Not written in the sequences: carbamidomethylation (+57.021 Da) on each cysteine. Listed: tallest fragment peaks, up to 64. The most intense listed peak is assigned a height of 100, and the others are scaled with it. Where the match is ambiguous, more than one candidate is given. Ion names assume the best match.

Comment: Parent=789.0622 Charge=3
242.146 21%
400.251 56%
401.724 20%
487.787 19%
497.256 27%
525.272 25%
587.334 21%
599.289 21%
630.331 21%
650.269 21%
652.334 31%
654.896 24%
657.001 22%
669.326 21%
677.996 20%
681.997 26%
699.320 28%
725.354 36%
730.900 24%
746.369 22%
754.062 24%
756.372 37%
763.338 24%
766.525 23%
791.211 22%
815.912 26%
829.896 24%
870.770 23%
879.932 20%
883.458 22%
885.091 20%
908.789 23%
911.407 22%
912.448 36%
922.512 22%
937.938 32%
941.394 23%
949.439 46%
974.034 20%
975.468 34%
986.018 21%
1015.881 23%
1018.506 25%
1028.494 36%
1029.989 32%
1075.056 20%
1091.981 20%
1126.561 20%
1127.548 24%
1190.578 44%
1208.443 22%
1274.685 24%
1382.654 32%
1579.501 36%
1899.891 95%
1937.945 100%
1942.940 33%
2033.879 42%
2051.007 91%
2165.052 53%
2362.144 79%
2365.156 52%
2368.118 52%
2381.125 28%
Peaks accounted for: {"949.439": "y9", "912.448": "y17^2", "1937.945": "y18 +N", "2051.007": "y19 +I", "2165.052": "y20 +N", "1126.561": "y21^2 +S", "1190.578": "b11", "1942.940": "b19", "525.272": "b5-17"}
Proposed peptides:
  ISNINAEIQQGLLGGNNSPEFK with a sodium ion in place of a proton (+21.982 Da) (unlocalised) [40%]
Measured neutral mass: 2364.165 Da

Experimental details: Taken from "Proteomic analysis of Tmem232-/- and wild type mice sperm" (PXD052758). The specimen is from Mus musculus. Digestion enzyme: trypsin. The measurements were made on timsTOF Pro. Fragment m/z values are singly charged equivalents where a charge could be assigned, and as recorded otherwise.